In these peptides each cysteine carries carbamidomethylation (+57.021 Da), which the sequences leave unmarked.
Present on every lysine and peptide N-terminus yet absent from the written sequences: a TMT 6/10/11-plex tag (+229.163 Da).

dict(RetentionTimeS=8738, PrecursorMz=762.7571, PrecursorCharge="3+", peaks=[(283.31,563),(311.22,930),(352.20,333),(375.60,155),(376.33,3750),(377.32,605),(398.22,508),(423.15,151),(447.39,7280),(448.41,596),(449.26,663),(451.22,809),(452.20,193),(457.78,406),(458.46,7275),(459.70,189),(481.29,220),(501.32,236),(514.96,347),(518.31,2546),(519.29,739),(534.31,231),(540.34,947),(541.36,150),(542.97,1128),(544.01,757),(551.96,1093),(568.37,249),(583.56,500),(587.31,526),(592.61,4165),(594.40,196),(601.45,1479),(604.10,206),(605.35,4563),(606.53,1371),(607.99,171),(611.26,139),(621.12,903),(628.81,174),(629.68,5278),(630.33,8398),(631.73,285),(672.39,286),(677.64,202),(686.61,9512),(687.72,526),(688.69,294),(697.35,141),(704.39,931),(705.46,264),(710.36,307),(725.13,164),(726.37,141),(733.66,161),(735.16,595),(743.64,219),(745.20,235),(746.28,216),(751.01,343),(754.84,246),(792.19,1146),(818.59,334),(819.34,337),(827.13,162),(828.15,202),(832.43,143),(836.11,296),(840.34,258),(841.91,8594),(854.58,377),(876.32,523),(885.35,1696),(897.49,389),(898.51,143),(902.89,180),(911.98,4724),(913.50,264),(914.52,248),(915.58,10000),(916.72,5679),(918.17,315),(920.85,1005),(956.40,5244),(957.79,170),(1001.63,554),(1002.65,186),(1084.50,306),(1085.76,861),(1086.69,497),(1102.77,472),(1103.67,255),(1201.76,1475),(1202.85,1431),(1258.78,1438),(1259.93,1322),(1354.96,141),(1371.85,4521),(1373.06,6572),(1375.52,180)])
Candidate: SFFNEFTVGLPGGVSAAK
Conf.: 99%
Close rivals: none
PTMs: only the fixed ones
Formula: C101[13C]8H166N22[15N]2O29
Mass error: +1.4 ppm
Bond coverage: 13 of 17
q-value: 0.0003
Stretches of unproven order: S1-F2, F3-E5
What each peak is: y1 (376.33), y2 (447.39), y3 (518.31), y4 (605.35), y5 (704.39), y7 (818.59), y8 (915.58), y8^2 (458.46), y9^2 (514.96), y10 (1085.76), y16^2 (911.98), b5 (854.58), b6 (1001.63), b7 (1102.77), b7^2 (551.96), b8 (1201.76), b8^2 (601.45), b9 (1258.78), b9^2 (629.68), b10 (1371.85), b10^2 (686.61), b11^2 (735.16), b13^2 (792.19), b14^2 (841.91), b15^2 (885.35), b16^2 (920.85), b17^2 (956.40), b7-18 (1084.50), b9-18^2 (621.12), y1 iso1 (377.32), y2 iso1 (448.41), y3 iso1 (519.29), y4 iso1 (606.53), y5 iso1 (705.46), y8 iso1 (916.72), b6 iso1 (1002.65), y10 iso1 (1086.69), b7 iso1 (1103.67), b9 iso1 (1259.93)

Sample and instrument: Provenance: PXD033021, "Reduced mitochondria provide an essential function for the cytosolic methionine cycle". The sample is from Paratrimastix pyriformis. Conditions of this sample: material: cells; tmt channels: differential centrifugation subcellular fractions (LOPIT). Digestion protease: trypsin. Fragmentation: CID; instrument: Orbitrap Fusion. Expect fragment mass errors of up to 0.5 m/z.